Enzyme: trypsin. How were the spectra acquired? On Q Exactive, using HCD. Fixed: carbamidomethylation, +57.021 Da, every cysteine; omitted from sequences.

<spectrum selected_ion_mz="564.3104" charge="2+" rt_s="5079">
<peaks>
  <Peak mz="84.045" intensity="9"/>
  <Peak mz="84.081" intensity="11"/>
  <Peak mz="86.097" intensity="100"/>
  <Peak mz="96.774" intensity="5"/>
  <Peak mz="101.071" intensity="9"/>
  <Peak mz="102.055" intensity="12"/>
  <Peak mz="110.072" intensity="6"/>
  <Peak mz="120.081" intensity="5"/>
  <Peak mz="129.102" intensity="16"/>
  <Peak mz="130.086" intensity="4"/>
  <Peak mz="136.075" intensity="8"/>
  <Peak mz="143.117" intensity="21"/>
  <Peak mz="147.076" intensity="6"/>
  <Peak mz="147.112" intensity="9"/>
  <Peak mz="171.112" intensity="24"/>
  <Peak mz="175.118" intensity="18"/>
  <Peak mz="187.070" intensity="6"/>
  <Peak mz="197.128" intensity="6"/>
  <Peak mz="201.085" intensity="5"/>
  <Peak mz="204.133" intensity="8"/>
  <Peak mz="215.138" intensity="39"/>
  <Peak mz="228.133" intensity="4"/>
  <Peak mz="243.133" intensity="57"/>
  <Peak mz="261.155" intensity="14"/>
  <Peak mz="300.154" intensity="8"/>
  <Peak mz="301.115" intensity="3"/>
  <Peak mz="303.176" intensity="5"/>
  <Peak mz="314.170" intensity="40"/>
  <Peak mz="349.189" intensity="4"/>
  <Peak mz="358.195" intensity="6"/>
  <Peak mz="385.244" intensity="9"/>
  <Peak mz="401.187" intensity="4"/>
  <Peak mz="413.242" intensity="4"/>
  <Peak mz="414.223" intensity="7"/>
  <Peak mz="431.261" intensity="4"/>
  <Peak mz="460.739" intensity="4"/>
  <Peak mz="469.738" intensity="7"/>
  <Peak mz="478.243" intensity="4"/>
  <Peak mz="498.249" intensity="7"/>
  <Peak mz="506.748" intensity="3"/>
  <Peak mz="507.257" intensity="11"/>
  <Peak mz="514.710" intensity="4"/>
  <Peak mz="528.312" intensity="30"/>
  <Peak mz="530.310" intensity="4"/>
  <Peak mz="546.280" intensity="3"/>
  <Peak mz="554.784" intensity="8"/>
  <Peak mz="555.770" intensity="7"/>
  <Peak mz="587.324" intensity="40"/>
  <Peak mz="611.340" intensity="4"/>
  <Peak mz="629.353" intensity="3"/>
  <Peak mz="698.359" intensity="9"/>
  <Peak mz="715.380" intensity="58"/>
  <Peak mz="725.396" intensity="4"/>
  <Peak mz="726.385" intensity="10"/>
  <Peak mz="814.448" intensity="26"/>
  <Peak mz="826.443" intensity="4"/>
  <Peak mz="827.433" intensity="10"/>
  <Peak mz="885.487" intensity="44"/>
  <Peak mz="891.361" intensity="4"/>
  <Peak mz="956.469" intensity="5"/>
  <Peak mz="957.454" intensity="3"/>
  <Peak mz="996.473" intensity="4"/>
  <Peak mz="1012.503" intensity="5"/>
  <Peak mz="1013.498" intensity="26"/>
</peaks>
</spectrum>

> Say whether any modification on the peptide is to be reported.
No, none.

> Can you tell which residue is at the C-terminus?
R, that is, arginine.

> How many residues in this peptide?
The peptide is 10 residues long.

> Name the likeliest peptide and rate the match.
LEAVQGNIQR (confident, 99%)

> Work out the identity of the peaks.
175.118 y1, 303.176 y2, 587.324 y5, 715.380 y6, 358.195 y6^2, 814.448 y7, 885.487 y8, 243.133 b2, 314.170 b3, 413.242 b4, 698.359 y6-NH3, 215.138 a2, 385.244 a4, 143.117 int. AV-CO, 171.112 int. AV, 201.085 int. EA, 228.133 int. VQ, 300.154 int. EAV, 84.045 immonium E-H2O, 86.097 immonium L/I, 101.071 immonium Q, 102.055 immonium E

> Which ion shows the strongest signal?
The peak at m/z 86.097 comes from immonium L/I, that is, the immonium ion of leucine or isoleucine.

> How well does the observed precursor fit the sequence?
Compared with the calculated m/z (564.3120), the error amounts to -2.9 ppm.

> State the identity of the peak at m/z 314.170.
You are looking at b3 at m/z 314.170, which corresponds to the first 3 residues (LEA), charge 1+.

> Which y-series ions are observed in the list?
y1, y2, y5, y6, y7 and y8.